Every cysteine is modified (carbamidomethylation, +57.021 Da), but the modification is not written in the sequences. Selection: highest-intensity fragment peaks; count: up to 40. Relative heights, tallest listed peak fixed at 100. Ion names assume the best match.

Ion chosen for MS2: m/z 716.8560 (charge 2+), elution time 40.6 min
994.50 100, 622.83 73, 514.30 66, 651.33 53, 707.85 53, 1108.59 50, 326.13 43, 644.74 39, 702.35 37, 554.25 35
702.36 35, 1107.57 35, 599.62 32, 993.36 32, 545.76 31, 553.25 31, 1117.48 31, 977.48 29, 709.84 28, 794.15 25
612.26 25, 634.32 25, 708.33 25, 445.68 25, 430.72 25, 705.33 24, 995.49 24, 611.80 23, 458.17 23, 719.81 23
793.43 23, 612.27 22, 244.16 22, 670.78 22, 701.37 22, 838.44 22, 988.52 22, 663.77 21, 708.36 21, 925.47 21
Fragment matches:
326.13,b3
553.25,b5
622.83,y10^2+
651.33,y11^2+
707.85,p-18^2+
708.33,p-17^2+
793.43,y6
977.48,y8-17
994.50,y8
1107.57,y9
Interpretation: MGHLNSMNIFLR, 0.99
Elemental formula: C62H101N19O16S2
Calculated monoisotopic mass: 1431.7115 Da
Matched intensity: 35%
Cleavages seen: 6 of 11
Observed mass: 1431.697 Da
Residues the ladder does not order: M7-R12

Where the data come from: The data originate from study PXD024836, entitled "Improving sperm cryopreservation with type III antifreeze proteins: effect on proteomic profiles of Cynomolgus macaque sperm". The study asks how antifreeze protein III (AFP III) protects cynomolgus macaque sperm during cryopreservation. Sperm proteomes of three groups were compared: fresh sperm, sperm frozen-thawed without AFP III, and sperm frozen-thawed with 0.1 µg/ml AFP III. The sample: organism: Macaca fascicularis; material: sperm. The sample was digested using trypsin. MS/MS acquired on timsTOF Pro.